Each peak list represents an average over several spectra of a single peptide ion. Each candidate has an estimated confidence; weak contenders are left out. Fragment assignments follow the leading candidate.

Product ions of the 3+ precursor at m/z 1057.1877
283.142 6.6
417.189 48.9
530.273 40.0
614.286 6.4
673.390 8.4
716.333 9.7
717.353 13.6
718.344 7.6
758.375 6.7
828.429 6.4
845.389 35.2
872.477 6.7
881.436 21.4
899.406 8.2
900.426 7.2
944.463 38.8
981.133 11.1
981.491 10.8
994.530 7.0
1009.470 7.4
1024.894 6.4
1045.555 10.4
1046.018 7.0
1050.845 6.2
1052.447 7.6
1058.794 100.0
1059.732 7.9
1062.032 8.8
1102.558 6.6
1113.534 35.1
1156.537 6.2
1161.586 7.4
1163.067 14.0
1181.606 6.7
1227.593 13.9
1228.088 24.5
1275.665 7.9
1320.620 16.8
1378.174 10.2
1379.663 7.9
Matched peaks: [(881.436, "y8"), (994.530, "y9 +L"), (1113.534, "y20^2"), (1163.067, "y21^2 +V"), (1227.593, "y22^2 +E"), (1320.620, "y23^2 +W"), (417.189, "b3 +MVW"), (530.273, "b4 +I"), (845.389, "b6 +WE"), (944.463, "b7 +V"), (1228.088, "y22^2 M+1")]
Candidates:
* MVWIWEVLPGNEFEC[Carbamidomethyl]VSVLPGHTQDVK	0.90
Calculated mass: 3168.5413 Da | Explained intensity: 48% | Bonds covered: 7 of 26

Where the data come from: Organism: Zea mays. Fragmentation was done with CID.